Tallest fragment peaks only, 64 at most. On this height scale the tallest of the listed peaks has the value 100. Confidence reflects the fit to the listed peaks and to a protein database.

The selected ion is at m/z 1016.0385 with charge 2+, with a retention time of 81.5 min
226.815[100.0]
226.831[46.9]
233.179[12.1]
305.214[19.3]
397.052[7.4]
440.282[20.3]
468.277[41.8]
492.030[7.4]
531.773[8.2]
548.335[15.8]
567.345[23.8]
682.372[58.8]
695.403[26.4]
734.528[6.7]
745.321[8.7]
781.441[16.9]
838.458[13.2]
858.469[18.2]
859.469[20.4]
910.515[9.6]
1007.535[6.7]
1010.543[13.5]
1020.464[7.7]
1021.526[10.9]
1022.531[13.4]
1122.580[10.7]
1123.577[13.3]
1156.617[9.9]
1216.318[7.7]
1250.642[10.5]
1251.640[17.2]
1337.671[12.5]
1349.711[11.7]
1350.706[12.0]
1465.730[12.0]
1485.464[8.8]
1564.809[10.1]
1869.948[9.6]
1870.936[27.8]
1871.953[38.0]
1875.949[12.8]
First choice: (tmtpro)-YVDVGATYYFN(-nh3)K(tmtpro)
Estimated confidence: more likely than not
Observed mass: 2030.062 Da
Identified fragments:
whole tag: 305.21
a(1): 440.28
b(1): 468.28
y(2): 548.34
b(2): 567.35
b(3): 682.37
y(3): 695.40
b(4): 781.44
b(5): 838.46
y(4): 858.47
precursor-NH3++: 1007.54
b(7): 1010.54
y(5): 1021.53
y(5) isotope: 1022.53
y(6): 1122.58
y(6) isotope: 1123.58
y(8): 1250.64
y(9): 1349.71
y(9) isotope: 1350.71
b(10)-H2O: 1465.73

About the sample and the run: Protease used: trypsin. MS/MS acquired on Orbitrap Fusion Lumos.